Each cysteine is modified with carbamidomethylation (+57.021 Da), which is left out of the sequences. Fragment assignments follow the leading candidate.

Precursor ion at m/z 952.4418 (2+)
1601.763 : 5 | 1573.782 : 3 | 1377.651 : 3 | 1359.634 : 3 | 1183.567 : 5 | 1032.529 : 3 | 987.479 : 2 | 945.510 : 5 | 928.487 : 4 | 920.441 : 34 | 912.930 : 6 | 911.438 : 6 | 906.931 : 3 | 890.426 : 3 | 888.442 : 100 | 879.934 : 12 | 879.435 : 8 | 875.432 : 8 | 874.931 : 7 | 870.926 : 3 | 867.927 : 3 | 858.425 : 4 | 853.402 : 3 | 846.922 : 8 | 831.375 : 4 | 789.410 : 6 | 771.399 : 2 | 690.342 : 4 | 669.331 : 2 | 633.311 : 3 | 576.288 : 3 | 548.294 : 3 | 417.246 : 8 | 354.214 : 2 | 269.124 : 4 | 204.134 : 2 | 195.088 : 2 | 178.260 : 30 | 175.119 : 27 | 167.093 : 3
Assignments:
175.12	y1
417.25	y3
690.34	y6
789.41	y7
945.51	y8
771.40	y7-H2O
928.49	y8-NH3
269.12	b4-CH4SO
576.29	b7-CH4SO
633.31	b8-CH4SO
920.44	prec-CH4SO++
Rank 1: M[Oxidation]GAGLGHGM[Oxidation]DRVGSEIER - good
Modifications: oxidation on M1 and oxidation on M9; Formula: C75H126N26O28S2; Monoisotopic mass: 1902.8676 Da; Precursor mass error: +0.7 ppm; Backbone bonds with an ion: 5 of 17; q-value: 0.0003

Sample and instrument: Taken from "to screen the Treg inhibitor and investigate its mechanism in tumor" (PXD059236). Organism(s): Homo sapiens. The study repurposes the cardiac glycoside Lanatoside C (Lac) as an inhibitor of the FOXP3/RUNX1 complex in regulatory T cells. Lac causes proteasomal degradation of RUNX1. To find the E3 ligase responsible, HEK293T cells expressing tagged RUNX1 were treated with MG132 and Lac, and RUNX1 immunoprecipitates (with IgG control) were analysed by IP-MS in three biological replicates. Sample details: strain: HEK293T expressing RUNX1-Clu-Myc; genotype: overexpression of RUNX1-Clu-Myc; treatment: MG132 then Lanatoside C; dose: MG132 5 µM; time: MG132 1 h, then Lanatoside C 6 h. Cleavage enzyme: trypsin. Data were collected with HCD fragmentation on Orbitrap Fusion Lumos.